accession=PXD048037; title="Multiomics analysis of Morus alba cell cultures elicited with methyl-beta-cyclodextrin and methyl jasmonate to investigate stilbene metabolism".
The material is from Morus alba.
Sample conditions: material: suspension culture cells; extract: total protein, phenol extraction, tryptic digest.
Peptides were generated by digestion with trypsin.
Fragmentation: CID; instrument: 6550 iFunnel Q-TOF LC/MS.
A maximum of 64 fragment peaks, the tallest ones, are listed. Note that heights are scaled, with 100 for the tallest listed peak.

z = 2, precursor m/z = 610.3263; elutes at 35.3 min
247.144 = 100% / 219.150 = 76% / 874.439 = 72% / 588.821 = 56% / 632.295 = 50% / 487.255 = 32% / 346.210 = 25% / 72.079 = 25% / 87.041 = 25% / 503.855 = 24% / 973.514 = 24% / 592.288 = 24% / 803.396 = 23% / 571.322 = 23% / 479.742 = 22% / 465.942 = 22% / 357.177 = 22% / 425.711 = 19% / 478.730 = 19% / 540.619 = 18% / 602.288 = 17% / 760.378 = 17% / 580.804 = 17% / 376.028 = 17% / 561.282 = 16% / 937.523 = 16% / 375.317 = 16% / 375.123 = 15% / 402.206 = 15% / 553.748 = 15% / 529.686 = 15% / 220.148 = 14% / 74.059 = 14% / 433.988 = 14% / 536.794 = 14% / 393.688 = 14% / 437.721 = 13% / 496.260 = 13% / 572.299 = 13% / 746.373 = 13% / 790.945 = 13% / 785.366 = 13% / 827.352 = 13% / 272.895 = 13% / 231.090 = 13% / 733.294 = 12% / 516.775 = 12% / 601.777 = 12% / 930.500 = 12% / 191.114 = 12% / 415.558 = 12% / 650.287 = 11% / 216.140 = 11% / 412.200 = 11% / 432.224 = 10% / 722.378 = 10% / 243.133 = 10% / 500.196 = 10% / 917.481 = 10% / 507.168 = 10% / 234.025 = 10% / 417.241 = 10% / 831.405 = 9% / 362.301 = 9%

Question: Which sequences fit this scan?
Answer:
1. FVVAK(carb)AEQER (90%)

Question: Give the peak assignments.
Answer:
  432.224 y3
  632.295 y5
  803.396 y6
  402.206 y6^2+
  874.439 y7
  437.721 y7^2+
  973.514 y8
  487.255 y8^2+
  536.794 y9^2+
  247.144 b2
  346.210 b3
  393.688 y6-17^2+
  571.322 b5-17
  219.150 a2
  72.079 imm. V

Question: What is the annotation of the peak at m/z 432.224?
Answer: Peak m/z 432.224 -> y3: the last 3 residues (QER), charge 1+.

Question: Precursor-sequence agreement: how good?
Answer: The computed m/z is 610.3251; the error is therefore +1.9 ppm.

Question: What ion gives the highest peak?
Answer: What appears at m/z 247.144 is b2, namely the first 2 residues (FV), charge 1+.

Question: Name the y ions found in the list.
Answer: y3, y5, y6, y7, y8 and y9.